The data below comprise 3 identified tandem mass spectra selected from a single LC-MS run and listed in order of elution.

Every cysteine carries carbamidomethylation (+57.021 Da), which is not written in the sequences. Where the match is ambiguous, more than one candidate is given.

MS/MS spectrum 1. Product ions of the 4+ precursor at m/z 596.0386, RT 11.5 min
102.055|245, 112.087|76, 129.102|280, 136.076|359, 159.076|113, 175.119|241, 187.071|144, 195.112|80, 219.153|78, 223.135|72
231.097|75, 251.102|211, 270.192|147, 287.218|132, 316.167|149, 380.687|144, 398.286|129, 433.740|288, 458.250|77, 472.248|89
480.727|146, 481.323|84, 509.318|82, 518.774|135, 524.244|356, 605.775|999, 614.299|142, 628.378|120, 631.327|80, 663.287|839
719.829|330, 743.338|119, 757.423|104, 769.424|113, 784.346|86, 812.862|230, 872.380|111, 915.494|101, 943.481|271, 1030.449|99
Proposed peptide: RLKTEEGEIDYSAEEGENRR (0.99)
Protein: Heterogeneous nuclear ribonucleoprotein L-like (HNRNPLL, Q8WVV9)
Precursor neutral mass: 2380.125 Da
Annotated peaks: 605.78 y10 2+, 663.29 y11 2+, 136.08 imm Y, 524.24 y9 2+, 719.83 y12 2+, 943.48 b8, 102.06 imm E, 175.12 y1, 812.86 y14 2+, 251.10 int(YS), 316.17 y5 2+, 270.19 b2, 480.73 y8 2+, 380.69 y6 2+, 187.07 int(EG), 614.30 y5-NH3, 398.29 b3, 628.38 b5, 743.34 y6-NH3, 159.08 int(SA), 872.38 y7-NH3, 757.42 b6, 1030.45 y9-NH3, 472.25 b8 2+, 784.35 y13 2+, 481.32 b4-H2O, 631.33 y5, 112.09 imm R-NH3, 231.10 int(TE), 223.14 y3 2+

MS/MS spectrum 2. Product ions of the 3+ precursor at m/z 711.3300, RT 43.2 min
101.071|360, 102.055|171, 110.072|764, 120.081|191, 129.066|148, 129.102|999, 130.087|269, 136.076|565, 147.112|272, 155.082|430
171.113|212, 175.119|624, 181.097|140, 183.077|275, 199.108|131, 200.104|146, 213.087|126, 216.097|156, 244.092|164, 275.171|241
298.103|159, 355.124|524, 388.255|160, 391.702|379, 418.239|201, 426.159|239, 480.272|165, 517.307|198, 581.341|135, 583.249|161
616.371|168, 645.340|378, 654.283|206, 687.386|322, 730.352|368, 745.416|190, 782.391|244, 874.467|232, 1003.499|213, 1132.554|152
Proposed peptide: QADGAASAPTEEEEEVVKDR selected as M+1 (0.90)
Protein: FERM, ARHGEF and pleckstrin domain-containing protein 1 (FARP1, Q9Y4F1)
Precursor neutral mass: 2130.968 Da (M+1 peak)
Annotated peaks: 175.12 y1, 355.12 b4-NH3, 730.35 y12 2+, 101.07 a1, 183.08 b2-NH3, 426.16 b5-NH3, 874.47 y7, 1003.50 y8, 654.28 b8-H2O, 418.24 y3, 517.31 y4, 745.42 y6, 102.06 imm E, 616.37 y5, 244.09 int(ADG), 583.25 b7-H2O, 298.10 b3-NH3, 1132.55 y9, 200.10 b2

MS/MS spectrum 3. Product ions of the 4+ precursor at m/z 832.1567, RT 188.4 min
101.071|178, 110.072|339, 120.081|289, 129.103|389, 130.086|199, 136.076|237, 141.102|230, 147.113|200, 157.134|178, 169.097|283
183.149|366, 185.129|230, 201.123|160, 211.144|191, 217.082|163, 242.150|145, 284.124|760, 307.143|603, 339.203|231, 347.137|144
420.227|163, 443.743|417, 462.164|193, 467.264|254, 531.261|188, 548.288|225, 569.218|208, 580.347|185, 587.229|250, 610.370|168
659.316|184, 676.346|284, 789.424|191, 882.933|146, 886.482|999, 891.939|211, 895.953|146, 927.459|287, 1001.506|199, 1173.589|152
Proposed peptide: M[+15.9949]AQDLKDIIEHLNTSGAPADTSDPLQQICK (0.90)
Protein: Nuclear pore glycoprotein p62 (NUP62, P37198)
Precursor neutral mass: 3324.598 Da
Annotated peaks: 886.48 y7, 284.12 int(PAD), 307.14 y2, 443.74 y7 2+, 129.10 y1-H2O, 183.15 int(PL-CO), 110.07 imm H, 927.46 b17 2+, 676.35 y5, 169.10 int(AP), 467.26 int(PLQQ), 587.23 int(PADTSD), 339.20 int(PLQ), 141.10 int(AP-CO), 548.29 y4, 891.94 b16 2+, 147.11 y1, 1001.51 y8, 130.09 y1-NH3, 462.16 b4, 211.14 int(PL), 789.42 y6, 531.26 y4-NH3, 580.35 int(PLQQI), 659.32 y5-NH3, 101.07 imm Q, 420.23 y3, 217.08 int(DT), 1173.59 b10, 882.93 b16-H2O 2+, 242.15 int(LQ), 347.14 b3

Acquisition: This one is from Homo sapiens. Experimental condition: material: fibroblast cells; treatment: interleukin 1-beta; extract: nuclear protein fraction; method: data-dependent LC-MS/MS, Q Exactive, label-free. Digest: trypsin. Fragmentation | HCD.